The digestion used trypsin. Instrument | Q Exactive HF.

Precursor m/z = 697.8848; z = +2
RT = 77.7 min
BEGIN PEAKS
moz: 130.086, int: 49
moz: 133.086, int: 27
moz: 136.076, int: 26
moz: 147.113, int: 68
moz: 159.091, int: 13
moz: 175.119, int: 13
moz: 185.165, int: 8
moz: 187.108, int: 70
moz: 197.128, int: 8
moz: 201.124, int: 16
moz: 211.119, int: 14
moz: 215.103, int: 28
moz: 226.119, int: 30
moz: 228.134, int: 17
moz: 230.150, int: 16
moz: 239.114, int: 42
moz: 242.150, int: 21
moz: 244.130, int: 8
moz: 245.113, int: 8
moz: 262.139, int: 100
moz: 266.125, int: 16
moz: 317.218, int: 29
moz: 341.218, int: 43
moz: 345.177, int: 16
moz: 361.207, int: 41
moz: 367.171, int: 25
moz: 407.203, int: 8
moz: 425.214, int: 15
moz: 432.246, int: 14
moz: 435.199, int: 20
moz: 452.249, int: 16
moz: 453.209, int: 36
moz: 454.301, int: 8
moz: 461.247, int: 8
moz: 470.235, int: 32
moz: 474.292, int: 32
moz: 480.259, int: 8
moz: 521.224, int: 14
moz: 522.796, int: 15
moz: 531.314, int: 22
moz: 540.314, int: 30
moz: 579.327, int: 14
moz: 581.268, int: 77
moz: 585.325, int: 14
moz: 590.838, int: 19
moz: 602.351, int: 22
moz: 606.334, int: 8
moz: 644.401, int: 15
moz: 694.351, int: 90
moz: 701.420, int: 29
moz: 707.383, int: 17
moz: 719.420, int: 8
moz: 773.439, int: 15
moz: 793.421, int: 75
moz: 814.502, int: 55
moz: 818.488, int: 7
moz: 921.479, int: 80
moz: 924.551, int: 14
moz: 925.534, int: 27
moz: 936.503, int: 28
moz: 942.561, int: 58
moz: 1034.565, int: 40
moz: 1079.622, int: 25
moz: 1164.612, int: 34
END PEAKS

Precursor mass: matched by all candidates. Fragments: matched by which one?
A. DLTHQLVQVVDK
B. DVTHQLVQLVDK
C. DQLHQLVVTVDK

B, DVTHQLVQLVDK. The counts of b and y ions that match are 4 for A, 19 for B and 4 for C.

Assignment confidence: 0.99
Interpreted peaks: 262.139 [y2], 694.351 [b6], 921.479 [b8], 581.268 [b5], 793.421 [b7], 187.108 [a2], 147.113 [y1], 942.561 [y8], 814.502 [y7], 130.086 [y1-NH3], 341.218 [int QLV], 239.114 [int TH], 361.207 [y3], 1034.565 [b9], 453.209 [b4], 474.292 [y4], 540.314 [y9^2+], 701.420 [y6], 215.103 [b2], 925.534 [y8-NH3], 1079.622 [y9], 367.171 [int THQ], 531.314 [y9-H2O^2+], 602.351 [y5], 242.150 [int QL], 435.199 [b4-H2O], 590.838 [y10^2+], 228.134 [int VQ], 201.124 [int VT], 266.125 [int HQ], 425.214 [a4], 585.325 [y5-NH3], 211.119 [int TH-CO], 924.551 [y8-H2O], 244.130 [y2-H2O], 480.259 [int THQL], 454.301 [int LVQL], 461.247 [b8^2+], 245.113 [y2-NH3]